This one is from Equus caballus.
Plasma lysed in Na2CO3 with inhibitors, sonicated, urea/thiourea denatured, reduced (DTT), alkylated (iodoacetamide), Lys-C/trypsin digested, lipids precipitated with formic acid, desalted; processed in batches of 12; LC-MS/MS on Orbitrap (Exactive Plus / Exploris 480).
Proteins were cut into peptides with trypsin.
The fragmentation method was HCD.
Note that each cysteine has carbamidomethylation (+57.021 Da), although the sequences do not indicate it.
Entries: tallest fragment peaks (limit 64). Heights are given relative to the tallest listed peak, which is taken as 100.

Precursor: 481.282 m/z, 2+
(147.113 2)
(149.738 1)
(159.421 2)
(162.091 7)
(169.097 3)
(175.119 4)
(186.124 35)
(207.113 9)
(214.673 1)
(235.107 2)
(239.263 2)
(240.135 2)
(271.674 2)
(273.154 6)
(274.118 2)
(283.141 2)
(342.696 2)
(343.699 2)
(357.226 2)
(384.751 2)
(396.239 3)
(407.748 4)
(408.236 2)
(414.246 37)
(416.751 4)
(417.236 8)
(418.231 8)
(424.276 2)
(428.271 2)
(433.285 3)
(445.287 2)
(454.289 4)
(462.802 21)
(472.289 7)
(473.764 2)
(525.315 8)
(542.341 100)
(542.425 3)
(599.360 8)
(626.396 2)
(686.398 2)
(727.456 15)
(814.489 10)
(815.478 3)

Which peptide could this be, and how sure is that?
FSGKPAARK - 0.99

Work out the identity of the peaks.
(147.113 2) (y1)
(149.738 1) (?)
(159.421 2) (?)
(162.091 7) (?)
(169.097 3) (internal PA)
(175.119 4) (?)
(186.124 35) (internal GK)
(207.113 9) (a2)
(214.673 1) (?)
(235.107 2) (b2)
(239.263 2) (?)
(240.135 2) (internal PAA)
(271.674 2) (y5^2)
(273.154 6) (internal SGK)
(274.118 2) (b3-18)
(283.141 2) (?)
(342.696 2) (?)
(343.699 2) (?)
(357.226 2) (y3-17)
(384.751 2) (?)
(396.239 3) (?)
(407.748 4) (y8^2)
(408.236 2) (?)
(414.246 37) (?)
(416.751 4) (?)
(417.236 8) (?)
(418.231 8) (?)
(424.276 2) (?)
(428.271 2) (?)
(433.285 3) (?)
(445.287 2) (y4)
(454.289 4) (?)
(462.802 21) (?)
(472.289 7) (?)
(473.764 2) (?)
(525.315 8) (y5-17)
(542.341 100) (y5)
(542.425 3) (?)
(599.360 8) (?)
(626.396 2) (?)
(686.398 2) (?)
(727.456 15) (y7)
(814.489 10) (y8)
(815.478 3) (?)

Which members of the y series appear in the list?
y1, y4, y5, y7 and y8.

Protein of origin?
Non-POU domain-containing octamer-binding protein (NONO, F6UBF6), residues 194 to 202.